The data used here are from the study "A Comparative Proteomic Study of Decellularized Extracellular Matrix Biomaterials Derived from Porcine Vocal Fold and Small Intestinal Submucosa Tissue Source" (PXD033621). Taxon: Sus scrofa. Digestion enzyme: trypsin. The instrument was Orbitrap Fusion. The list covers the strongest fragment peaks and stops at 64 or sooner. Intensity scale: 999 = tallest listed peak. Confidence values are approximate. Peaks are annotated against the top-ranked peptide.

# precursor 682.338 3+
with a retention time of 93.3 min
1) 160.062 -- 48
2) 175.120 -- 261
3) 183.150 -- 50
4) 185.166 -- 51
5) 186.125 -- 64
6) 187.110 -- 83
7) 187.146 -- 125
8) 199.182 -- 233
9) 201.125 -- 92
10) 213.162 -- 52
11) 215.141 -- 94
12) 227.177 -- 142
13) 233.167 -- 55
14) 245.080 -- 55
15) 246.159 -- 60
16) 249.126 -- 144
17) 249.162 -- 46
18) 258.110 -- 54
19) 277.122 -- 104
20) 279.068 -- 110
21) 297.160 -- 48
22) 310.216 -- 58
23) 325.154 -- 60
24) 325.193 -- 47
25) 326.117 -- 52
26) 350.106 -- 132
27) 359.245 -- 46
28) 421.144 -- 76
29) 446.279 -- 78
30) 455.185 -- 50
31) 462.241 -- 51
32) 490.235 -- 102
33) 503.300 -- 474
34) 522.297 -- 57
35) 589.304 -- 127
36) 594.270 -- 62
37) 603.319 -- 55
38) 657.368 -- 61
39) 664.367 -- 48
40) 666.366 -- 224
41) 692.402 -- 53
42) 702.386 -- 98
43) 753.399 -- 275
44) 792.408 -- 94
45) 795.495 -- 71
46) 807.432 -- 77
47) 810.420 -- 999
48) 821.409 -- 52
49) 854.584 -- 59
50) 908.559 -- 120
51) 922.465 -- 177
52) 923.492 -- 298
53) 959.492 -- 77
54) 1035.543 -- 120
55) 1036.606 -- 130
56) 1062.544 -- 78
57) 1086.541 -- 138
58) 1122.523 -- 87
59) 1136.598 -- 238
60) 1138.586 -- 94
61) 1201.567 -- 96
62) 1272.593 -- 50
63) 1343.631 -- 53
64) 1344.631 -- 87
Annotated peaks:
y1 +R 175.12
y2 +A 246.16
y3 +L 359.25
y4 +S 446.28
y5 +G 503.30
y6 +Y 666.37
y7 +S 753.40
y8 +G 810.42
y9 +L 923.49
y10 +M(diox) 1086.54
y11 +D 1201.57
y12 +A 1272.59
y13 +A 1343.63
b2 +FE 277.12
b5 +GGV 490.24
b6 +V 589.30
b7 +I 702.39
b10 +AAD 959.49
b11 +M(diox) 1122.52
y8-H2O 792.41
a2 249.13
a5 462.24
internal VI-CO 185.17
internal SL 201.13
internal VI 213.16
internal AAD 258.11
internal DM(diox) 279.07
internal ADM(diox) 350.11
internal AADM(diox) 421.14
y13 13C 1344.63
Call: FEGGVVIAADM(diox)LGSYGSLAR
Confidence in the match: 90%
Alternative assignments: n/a
Chemical formula: C89H141N23O30S
Theoretical neutral mass: 2043.9935 Da
Explained intensity: 62%
Measured neutral mass: 2043.992 Da